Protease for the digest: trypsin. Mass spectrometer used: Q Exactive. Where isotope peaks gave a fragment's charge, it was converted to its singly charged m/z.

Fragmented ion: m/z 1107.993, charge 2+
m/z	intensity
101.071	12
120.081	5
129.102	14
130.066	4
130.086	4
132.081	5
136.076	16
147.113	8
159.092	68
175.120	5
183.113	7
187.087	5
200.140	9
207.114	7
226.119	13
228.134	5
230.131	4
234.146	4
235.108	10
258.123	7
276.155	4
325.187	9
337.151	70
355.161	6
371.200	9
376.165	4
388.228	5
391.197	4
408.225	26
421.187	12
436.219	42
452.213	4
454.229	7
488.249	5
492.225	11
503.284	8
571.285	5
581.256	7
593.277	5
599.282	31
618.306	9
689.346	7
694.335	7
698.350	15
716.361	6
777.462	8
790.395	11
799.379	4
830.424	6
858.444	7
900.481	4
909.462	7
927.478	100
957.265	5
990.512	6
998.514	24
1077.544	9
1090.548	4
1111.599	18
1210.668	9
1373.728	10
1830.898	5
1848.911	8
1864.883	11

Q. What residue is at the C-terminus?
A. It is lysine (K).

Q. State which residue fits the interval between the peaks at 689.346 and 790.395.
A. The distance between the peaks is 101.049, which fits the residue mass of threonine (T), 101.048.

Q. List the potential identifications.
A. YAWASEEDDASSLTADNLEK
Reliability: 90%

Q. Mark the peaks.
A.
y1-H2O 129.10
y1-NH3 130.09
Imm-Y 136.08
y1 147.11
Imm-W 159.09
a2 207.11
b2 235.11
y2 276.16
b3 421.19
b4 492.23
y4 503.28
y5 618.31
y6 689.35
y7 790.40
y9 990.51
y10 1077.54